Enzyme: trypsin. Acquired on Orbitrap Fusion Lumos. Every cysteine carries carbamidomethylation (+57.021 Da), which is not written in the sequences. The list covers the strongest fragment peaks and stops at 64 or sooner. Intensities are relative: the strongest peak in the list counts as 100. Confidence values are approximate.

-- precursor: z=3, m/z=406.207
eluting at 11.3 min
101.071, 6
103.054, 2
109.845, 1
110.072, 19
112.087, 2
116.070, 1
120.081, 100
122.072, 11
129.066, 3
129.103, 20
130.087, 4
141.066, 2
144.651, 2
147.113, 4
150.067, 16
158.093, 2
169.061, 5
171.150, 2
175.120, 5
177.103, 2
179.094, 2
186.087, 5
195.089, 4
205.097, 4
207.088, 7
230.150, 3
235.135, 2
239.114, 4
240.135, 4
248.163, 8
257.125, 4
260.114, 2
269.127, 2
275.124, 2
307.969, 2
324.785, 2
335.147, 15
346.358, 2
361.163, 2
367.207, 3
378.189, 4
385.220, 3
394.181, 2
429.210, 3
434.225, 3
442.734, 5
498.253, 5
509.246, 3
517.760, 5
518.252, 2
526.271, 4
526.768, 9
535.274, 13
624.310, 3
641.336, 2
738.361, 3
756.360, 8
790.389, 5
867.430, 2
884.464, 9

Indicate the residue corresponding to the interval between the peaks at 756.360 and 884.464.
Measured gap 128.104 versus residue mass 128.095: a match to lysine (K).

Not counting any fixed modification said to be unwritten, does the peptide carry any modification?
No, none.

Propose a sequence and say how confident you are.
FGQKDQQHTK - secure, 99%

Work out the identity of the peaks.
101.071 → Q immonium
110.072 → H immonium
116.070 → y_2-NH3++
120.081 → F immonium
129.103 → y_1-H2O
130.087 → y_1-NH3
147.113 → y_1
158.093 → GQ-CO internal
177.103 → a_2
186.087 → GQ internal
205.097 → b_2
230.150 → y_2-H2O
239.114 → HT internal
248.163 → y_2
257.125 → QQ internal
367.207 → y_3-H2O
385.220 → y_3
394.181 → QQH internal
429.210 → GQKD internal
434.225 → y_7-NH3++
442.734 → y_7++
498.253 → y_8-NH3++
526.271 → y_9-H2O++
535.274 → y_9++
624.310 → y_5-NH3
641.336 → y_5
738.361 → y_6-H2O
756.360 → y_6
867.430 → y_7-NH3
884.464 → y_7